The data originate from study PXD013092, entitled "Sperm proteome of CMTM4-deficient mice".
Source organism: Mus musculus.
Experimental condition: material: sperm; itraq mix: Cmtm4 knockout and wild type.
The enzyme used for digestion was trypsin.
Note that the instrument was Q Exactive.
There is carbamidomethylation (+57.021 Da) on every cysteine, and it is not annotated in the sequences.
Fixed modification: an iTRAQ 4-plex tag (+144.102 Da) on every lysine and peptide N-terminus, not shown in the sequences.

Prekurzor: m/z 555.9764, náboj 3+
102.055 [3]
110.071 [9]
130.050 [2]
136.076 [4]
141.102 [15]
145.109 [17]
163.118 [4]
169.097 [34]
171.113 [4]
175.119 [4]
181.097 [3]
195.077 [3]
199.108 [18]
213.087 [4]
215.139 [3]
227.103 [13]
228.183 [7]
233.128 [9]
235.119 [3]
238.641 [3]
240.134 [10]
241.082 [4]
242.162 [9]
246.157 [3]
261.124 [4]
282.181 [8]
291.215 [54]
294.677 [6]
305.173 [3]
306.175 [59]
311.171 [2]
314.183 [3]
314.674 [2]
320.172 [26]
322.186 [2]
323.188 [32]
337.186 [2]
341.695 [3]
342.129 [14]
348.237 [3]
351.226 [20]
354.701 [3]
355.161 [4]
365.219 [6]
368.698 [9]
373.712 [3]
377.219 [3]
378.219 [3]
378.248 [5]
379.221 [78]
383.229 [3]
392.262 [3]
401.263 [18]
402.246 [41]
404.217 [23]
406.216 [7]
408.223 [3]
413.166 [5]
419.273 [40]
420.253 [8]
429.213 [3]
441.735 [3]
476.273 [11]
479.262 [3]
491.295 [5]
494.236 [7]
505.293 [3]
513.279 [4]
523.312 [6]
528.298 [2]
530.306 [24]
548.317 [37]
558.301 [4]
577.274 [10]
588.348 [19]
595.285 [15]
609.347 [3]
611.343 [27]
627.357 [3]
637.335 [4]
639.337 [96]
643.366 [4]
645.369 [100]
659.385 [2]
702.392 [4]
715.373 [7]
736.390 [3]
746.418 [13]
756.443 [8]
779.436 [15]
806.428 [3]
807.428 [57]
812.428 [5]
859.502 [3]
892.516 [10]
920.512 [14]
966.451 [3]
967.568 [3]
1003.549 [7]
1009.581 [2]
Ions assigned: imm. E (102.055), imm. H (110.071), imm. Y (136.076), internal PA-CO (141.102), cleaved tag (145.109), internal PA (169.097), internal TP-CO (171.113), internal TP-H2O (181.097), internal TP (199.108), internal LT (215.139), internal PE (227.103), internal PY-CO (233.128), internal HP (235.119), b3^2+ (238.641), b1 (242.162), internal PY (261.124), internal PAL (282.181), y1 (291.215), y4-H2O^2+ (314.183), y4-NH3^2+ (314.674), b4^2+ (320.172), y4^2+ (323.188), a2 (351.226), internal PEQ (355.161), b5^2+ (368.698), y5^2+ (373.712), b2 (379.221), internal PALT (383.229), y2-H2O (401.263), y2-NH3 (402.246), b6^2+ (404.217), y2 (419.273), internal PYPA (429.213), b3 (476.273), y8-H2O^2+ (505.293), y3-H2O (530.306), y3 (548.317), a4 (611.343), y4-H2O (627.357), b4 (639.337), y4 (645.369), b5 (736.390), y5 (746.418), a6 (779.436), b6 (807.428), y6 (859.502), a7 (892.516), b7 (920.512), b8-H2O (1003.549), y8-H2O (1009.581)
Candidate: PHPYPALTPEQK, 99%
Molecular formula: C72[13C]6H120N18[15N]2O20
Error: -3.4 ppm
Intensity explained: 75%
Residues the ladder does not order: none